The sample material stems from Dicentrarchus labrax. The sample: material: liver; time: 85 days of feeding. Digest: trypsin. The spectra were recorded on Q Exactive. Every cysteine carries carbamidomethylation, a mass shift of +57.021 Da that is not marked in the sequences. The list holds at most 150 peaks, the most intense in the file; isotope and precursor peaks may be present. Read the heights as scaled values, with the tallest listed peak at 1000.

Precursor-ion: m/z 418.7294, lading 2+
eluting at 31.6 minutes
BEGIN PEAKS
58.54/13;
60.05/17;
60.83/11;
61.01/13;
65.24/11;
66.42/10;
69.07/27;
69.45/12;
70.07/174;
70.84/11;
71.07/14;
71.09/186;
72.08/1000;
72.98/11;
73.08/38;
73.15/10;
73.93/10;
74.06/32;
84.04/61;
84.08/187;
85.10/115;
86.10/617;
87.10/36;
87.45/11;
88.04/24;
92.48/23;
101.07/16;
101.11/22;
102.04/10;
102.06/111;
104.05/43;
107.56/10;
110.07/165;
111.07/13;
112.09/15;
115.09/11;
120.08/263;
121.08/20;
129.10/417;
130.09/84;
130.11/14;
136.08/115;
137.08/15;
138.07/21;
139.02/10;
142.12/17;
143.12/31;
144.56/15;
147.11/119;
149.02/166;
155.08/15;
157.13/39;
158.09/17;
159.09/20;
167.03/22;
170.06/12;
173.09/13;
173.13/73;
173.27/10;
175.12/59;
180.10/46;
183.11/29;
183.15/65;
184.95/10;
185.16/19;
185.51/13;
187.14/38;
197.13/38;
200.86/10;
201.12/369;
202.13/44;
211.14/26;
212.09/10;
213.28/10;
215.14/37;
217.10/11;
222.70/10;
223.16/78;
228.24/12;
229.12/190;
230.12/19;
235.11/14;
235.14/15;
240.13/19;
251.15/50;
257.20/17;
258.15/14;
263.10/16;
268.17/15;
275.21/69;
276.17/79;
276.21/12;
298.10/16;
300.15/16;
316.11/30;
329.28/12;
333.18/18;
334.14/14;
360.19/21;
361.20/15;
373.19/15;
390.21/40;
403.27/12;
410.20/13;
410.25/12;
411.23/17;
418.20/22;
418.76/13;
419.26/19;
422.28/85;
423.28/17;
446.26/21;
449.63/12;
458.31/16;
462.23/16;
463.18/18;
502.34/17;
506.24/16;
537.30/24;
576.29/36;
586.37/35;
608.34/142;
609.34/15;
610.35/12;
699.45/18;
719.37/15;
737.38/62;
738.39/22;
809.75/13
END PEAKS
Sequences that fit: {"VEADFKK": "99%"}
Mods: none; Elemental formula: C38H61N9O12; Error: +0.3 ppm; Intensity explained: 52%
Assigned peaks: imm V at 72.08; imm V 13C at 73.08; imm E-18 at 84.04; imm K-17 at 84.08; imm D at 88.04; imm K at 101.11; imm E at 102.06; imm F at 120.08; imm F 13C at 121.08; y_1-18 at 129.10; y_1-17 at 130.09; y_1-18 13C at 130.11; y_1 at 147.11; a_2 at 201.12; a_2 13C at 202.13; b_2 at 229.12; b_2 13C at 230.12; y_2-18 at 257.20; y_2 at 275.21; y_2 13C at 276.21; int EAD-18 at 298.10; b_3 at 300.15; int EAD at 316.11; int ADF at 334.14; y_6-18^2 at 360.19; y_3 at 422.28; y_3 13C at 423.28; int ADFK at 462.23; int EADF at 463.18; y_4 at 537.30; y_5 at 608.34; y_5 13C at 609.34; y_5 13C2 at 610.35; y_6-18 at 719.37; y_6 at 737.38; y_6 13C at 738.39